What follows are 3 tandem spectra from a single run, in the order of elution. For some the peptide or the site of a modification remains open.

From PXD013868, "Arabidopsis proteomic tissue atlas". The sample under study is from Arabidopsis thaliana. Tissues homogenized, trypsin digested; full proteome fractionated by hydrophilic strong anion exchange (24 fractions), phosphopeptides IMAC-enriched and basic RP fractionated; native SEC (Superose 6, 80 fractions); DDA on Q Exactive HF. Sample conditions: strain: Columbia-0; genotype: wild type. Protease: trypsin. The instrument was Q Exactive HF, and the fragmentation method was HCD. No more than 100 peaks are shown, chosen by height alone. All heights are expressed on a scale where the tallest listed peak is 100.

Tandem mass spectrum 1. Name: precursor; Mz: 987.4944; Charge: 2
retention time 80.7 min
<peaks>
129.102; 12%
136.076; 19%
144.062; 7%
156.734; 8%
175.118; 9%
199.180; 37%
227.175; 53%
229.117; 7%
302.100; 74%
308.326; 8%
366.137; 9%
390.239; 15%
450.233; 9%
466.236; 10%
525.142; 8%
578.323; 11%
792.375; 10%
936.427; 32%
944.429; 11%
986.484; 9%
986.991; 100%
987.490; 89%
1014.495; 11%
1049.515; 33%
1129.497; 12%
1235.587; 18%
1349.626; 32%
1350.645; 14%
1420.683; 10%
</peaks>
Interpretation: ILYYANWLENDKTSSR picked at isotope +1 - 99%
Theoretical neutral mass: 1971.9690 Da
Matched intensity: 70%
Residues whose order the peaks leave open: E9-D11, T13-S15
Assignments: 136.08: imm(Y); 175.12: y1; 199.18: a2; 227.18: b2; 390.24: b3; 450.23: y4; 578.32: y5; 792.38: y13++; 936.43: y8; 986.99: precursor++; 987.49: precursor++ isotope; 1049.52: y9; 1235.59: y10; 1349.63: y11; 1420.68: y12

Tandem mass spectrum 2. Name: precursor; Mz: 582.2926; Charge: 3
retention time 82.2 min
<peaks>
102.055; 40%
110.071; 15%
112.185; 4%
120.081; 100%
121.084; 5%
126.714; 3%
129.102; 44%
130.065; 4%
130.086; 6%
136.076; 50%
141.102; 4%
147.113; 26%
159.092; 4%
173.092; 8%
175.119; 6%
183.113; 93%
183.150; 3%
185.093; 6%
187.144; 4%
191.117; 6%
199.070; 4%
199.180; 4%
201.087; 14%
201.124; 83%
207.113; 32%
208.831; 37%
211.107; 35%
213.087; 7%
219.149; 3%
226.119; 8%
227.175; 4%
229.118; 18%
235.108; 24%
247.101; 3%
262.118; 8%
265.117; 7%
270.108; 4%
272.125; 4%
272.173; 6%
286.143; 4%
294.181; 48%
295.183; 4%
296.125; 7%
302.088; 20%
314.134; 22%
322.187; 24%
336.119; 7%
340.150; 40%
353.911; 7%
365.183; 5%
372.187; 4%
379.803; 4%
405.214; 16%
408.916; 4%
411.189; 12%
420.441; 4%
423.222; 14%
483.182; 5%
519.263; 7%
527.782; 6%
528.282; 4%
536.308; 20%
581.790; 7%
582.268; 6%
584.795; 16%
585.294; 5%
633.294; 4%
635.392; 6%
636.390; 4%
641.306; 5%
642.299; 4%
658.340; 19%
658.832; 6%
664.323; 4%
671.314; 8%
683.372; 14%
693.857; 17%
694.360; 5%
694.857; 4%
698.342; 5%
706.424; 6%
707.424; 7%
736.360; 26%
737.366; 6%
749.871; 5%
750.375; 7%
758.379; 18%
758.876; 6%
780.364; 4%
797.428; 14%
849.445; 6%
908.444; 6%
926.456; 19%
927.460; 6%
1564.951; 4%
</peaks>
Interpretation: EVEAFNKENFLEFK picked at isotope +1 - 99%
Theoretical neutral mass: 1742.8516 Da
Matched intensity: 56%
Residues whose order the peaks leave open: E1-V2
Assignments: 102.06: a1; 120.08: imm(F); 121.08: imm(F) isotope; 129.10: y1-H2O; 130.09: y1-NH3; 147.11: y1; 173.09: EA-CO internal; 201.09: EA internal; 201.12: a2; 211.11: b2-H2O; 229.12: b2; 262.12: FN internal; 294.18: y2; 295.18: y2 isotope; 340.15: b3-H2O; 372.19: NKE internal; 405.21: y3-H2O; 411.19: b4-H2O; 423.22: y3; 519.26: y8-NH3++; 527.78: y8++; 528.28: y8++ isotope; 536.31: y4; 584.80: y9++; 585.29: y9++ isotope; 658.34: y10++; 683.37: y5; 693.86: y11++; 694.36: y11++ isotope; 694.86: y11++ 2nd isotope; 749.87: y12-NH3++; 750.38: y12-NH3++ isotope; 758.38: y12++; 758.88: y12++ isotope; 797.43: y6; 908.44: y7-H2O; 926.46: y7; 927.46: y7 isotope

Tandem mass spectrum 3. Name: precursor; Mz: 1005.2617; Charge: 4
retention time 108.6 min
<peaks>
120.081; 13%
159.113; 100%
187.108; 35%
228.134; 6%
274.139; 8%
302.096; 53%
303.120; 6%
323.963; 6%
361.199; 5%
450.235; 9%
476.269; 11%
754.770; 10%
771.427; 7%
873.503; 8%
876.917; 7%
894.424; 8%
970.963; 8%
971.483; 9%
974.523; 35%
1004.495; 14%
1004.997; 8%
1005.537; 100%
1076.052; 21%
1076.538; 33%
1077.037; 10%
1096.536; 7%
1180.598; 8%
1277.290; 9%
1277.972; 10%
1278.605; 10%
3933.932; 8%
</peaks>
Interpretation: SVSGFNDDPSVHGILVQLPLPSHM(ox)DEQNILNAVSIEK picked at isotope +2 - 55%
Assignments: 120.08: imm(F); 159.11: a2; 187.11: b2; 228.13: VQ internal; 274.14: b3; 476.27: y4; 873.50: y8; 876.92: b17++; 970.96: y17++; 1076.05: y19++; 1277.29: y35+++